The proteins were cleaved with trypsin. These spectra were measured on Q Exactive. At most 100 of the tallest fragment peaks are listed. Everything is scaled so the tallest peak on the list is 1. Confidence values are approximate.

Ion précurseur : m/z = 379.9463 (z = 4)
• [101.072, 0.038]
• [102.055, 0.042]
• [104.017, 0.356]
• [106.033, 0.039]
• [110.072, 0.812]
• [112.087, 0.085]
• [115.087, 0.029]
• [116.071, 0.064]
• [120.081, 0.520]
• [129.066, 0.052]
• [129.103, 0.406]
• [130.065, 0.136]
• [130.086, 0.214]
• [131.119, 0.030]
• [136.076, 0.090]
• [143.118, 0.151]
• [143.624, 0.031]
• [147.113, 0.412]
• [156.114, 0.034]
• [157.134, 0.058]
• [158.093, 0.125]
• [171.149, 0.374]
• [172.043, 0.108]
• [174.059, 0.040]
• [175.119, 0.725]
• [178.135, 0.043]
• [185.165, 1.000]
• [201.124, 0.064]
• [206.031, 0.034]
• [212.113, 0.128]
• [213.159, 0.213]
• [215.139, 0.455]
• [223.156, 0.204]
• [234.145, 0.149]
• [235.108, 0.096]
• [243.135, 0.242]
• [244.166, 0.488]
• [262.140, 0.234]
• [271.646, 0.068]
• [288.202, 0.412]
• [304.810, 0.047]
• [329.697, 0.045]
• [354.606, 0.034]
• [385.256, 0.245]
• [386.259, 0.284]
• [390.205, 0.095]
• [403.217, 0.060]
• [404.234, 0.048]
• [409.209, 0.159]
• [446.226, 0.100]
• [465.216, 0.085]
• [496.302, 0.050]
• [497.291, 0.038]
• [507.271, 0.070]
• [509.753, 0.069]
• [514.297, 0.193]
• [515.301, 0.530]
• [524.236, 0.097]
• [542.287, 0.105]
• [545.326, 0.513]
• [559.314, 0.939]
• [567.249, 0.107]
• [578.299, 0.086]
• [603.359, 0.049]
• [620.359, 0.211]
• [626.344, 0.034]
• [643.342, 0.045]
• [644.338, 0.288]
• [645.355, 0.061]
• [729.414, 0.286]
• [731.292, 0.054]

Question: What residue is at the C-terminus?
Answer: The residue is lysine (K).

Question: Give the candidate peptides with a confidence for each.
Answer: LVHKGEDLTDFDK
Match probability: 0.99

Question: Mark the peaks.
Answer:
102.055: immonium E
110.072: immonium H
120.081: immonium F
129.103: y1-H2O
130.086: y1-NH3
147.113: y1
185.165: a2
213.159: b2
262.140: y2
390.205: b7^2+
409.209: y3
524.236: y4

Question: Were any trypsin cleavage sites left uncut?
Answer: 1, on the C-terminal side of K4.

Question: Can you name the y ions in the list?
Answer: y1, y2, y3 and y4.

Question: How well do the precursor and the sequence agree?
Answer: Referenced to the computed m/z of 379.9465, the error is -0.5 ppm.